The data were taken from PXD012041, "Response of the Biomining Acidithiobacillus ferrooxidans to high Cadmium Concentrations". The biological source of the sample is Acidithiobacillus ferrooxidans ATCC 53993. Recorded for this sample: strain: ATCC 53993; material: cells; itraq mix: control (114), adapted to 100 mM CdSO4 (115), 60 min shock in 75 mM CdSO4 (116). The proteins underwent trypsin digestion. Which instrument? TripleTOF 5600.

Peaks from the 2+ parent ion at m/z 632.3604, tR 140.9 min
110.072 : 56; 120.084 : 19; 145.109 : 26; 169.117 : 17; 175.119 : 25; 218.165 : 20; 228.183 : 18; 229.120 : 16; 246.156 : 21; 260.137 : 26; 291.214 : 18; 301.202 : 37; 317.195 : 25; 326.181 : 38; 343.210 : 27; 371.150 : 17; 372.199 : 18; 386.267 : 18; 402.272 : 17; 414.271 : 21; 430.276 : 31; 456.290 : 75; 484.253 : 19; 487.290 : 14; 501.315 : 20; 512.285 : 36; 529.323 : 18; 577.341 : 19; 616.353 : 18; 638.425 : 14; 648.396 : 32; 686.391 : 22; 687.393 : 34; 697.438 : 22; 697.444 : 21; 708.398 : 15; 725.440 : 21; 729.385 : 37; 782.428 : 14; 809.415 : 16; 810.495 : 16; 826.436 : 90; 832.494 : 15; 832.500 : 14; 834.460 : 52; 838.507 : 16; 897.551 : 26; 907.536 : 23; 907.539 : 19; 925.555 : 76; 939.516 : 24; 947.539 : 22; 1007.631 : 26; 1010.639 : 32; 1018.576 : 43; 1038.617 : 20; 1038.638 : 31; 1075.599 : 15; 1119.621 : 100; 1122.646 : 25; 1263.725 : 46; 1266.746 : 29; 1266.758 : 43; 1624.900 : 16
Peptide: (itraq4)-TALFAWLAAR
Reliability: confident
Competing matches: none close
Elemental formula: C58[13C]3H94N15[15N]O13
Monoisotopic mass: 1262.7257 Da
Mass error: -15.4 ppm
Matched intensity: 24%
Bonds covered: 9 of 9
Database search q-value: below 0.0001
Source protein: Glutamate--tRNA ligase 2 (gltX2, B5EL11)
Protein positions: 29-38
Protein's organism: Acidithiobacillus ferrooxidans
Order not shown by the fragments: none
Marked peaks: y1 +R = 175.119 | y5 = 616.353 | y6 +A = 687.393 | b1 +(itraq4)-T = 246.156 | b2 +A = 317.195 | b3 +L = 430.276 | b4 +F = 577.341 | b5 +A = 648.396 | b6 +W = 834.460 | b7 +L = 947.539 | b8 +A = 1018.576 | a1 = 218.165 | parent = 1263.725 | immonium F = 120.084 | tag ion = 145.109